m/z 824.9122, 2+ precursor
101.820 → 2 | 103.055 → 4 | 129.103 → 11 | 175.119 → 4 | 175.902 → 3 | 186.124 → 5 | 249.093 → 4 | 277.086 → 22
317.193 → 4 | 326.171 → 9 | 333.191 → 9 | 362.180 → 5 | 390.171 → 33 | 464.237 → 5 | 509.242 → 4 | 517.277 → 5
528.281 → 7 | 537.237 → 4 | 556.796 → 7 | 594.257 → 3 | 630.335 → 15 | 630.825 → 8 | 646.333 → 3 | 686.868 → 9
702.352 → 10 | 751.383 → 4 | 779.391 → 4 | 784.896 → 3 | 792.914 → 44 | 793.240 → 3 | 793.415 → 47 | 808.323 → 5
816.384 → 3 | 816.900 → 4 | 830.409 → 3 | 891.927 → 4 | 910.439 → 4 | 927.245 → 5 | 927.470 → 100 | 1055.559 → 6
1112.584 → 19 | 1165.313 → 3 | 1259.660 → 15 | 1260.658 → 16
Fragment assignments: 927.470 y9; 793.415 p-CH4SO²⁺+i; 792.914 p-CH4SO²⁺; 390.171 b3; 277.086 b2; 1112.584 y11; 1260.658 y12+i; 1259.660 y12; 630.335 y12²⁺; 702.352 y7; 333.191 int. FGK; 686.868 y13²⁺; 326.171 b3-CH4SO; 556.796 y11²⁺; 528.281 y10²⁺; 1055.559 y10; 186.124 int. GK; 362.180 a3; 517.277 y5; 464.237 y9²⁺; 910.439 y9-NH3; 751.383 y14²⁺; 175.119 y1; 537.237 b4; 249.093 a2; 317.193 y3; 509.242 a4; 594.257 b5; 816.384 p-NH3²⁺; 830.409 y8
Sequence: M[Oxidation]EIFGKPQGQAEAAR
Match confidence: very strong, 99%
Not ruled out: none in contention
Modifications: oxidation on M1; Precursor mass error: +3.6 ppm; Share of listed intensity explained: 87%; Cleavages seen: 11 of 14; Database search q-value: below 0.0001; Protein match: Iron-sulfur cluster carrier protein (DEACI_1800, A0A8S0XWN6); Residues: 216-230; Protein's organism: Acididesulfobacillus acetoxydans; Observed mass: 1647.810 Da

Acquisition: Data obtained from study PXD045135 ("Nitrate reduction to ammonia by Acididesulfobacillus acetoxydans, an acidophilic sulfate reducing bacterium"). Sample source (organism): Acididesulfobacillus acetoxydans. The proteins had been digested by trypsin. MS/MS on Orbitrap Exploris 480, fragmentation by HCD.